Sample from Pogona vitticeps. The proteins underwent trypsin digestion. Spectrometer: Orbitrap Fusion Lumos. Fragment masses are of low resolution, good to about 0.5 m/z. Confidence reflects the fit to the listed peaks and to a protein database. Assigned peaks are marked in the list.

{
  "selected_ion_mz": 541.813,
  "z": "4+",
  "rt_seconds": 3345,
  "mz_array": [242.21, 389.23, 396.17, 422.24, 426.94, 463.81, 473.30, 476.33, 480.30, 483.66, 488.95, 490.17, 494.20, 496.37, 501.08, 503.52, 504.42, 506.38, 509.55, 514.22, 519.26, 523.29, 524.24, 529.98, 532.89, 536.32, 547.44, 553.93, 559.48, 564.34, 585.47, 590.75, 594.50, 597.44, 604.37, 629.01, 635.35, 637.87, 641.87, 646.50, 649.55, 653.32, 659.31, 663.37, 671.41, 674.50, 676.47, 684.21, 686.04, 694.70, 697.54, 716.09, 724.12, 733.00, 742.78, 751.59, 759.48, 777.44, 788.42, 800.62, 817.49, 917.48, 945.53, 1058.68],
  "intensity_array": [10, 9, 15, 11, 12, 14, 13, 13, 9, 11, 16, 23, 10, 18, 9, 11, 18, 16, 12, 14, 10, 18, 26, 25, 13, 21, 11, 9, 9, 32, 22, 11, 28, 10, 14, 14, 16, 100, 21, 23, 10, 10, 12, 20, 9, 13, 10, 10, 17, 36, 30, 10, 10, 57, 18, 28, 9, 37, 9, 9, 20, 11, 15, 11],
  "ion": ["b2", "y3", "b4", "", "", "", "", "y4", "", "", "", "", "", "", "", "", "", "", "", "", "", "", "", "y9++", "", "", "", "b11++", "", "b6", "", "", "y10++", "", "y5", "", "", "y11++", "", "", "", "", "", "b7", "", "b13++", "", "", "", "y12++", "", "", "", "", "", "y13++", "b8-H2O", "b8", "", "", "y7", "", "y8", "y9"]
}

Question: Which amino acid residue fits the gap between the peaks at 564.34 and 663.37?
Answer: The step is 99.03; valine (V) has residue mass 99.07 and matches it.

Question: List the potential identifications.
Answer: KLPGPAVNLSEIQNVKSELK, probability 99%